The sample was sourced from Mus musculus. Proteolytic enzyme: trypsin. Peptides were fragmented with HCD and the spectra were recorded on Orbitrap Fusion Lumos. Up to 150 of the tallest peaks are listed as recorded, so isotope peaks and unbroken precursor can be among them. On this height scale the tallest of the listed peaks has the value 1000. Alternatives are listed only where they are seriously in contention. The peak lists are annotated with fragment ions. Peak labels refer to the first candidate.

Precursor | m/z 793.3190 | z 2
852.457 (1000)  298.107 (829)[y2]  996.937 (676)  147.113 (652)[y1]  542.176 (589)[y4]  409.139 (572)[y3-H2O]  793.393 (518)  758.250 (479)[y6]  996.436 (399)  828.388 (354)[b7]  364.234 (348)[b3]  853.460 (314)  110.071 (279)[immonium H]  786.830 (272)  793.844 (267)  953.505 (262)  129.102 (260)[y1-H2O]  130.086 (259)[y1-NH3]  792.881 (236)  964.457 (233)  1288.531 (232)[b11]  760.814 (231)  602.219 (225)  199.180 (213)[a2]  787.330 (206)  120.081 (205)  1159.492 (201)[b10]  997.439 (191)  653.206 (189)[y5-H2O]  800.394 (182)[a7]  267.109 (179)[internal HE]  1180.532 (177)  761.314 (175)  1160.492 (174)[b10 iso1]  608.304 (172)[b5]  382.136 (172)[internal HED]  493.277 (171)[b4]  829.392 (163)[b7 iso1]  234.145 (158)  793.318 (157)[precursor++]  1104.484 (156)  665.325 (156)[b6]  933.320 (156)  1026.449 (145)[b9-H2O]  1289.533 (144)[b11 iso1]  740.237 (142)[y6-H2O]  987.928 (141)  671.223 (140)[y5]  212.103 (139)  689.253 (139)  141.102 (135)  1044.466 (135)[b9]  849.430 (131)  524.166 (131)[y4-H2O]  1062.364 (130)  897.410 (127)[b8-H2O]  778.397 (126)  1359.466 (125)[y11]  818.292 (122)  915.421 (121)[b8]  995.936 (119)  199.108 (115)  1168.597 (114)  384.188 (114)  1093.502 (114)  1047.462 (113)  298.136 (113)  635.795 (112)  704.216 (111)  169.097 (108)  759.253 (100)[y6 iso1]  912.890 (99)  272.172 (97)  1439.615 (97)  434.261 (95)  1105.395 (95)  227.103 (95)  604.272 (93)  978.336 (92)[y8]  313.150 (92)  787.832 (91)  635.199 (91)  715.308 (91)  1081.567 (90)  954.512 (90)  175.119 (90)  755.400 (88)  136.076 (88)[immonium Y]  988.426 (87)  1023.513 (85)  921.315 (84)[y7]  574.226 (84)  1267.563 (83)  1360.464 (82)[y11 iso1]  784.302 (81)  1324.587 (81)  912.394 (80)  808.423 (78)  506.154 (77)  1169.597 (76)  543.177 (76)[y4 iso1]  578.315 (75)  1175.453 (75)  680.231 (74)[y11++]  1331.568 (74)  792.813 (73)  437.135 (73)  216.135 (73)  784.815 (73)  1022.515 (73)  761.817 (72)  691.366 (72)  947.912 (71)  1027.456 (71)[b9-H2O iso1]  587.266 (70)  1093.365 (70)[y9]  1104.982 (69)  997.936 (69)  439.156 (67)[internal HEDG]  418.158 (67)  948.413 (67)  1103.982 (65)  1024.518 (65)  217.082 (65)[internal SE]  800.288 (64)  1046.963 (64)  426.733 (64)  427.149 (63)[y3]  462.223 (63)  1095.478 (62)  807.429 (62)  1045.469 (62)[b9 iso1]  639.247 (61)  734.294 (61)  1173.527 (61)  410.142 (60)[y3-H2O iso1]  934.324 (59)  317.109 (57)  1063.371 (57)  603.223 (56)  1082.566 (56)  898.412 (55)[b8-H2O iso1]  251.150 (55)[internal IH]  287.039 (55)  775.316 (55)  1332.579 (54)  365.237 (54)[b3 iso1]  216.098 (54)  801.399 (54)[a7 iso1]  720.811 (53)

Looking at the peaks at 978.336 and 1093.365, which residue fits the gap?
Gap 115.029: aspartate (D), residue mass 115.027.

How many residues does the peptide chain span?
13 residues long.

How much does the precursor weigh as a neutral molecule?
First m/z − 1.00728, then × 2: 1584.623 Da.

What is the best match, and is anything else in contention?
IIHEDGYSEDEC[+47.9847]K
Certainty: fairly high, 90%
Next best: none in contention

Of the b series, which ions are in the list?
b3, b4, b5, b6, b7, b8, b9, b10 and b11.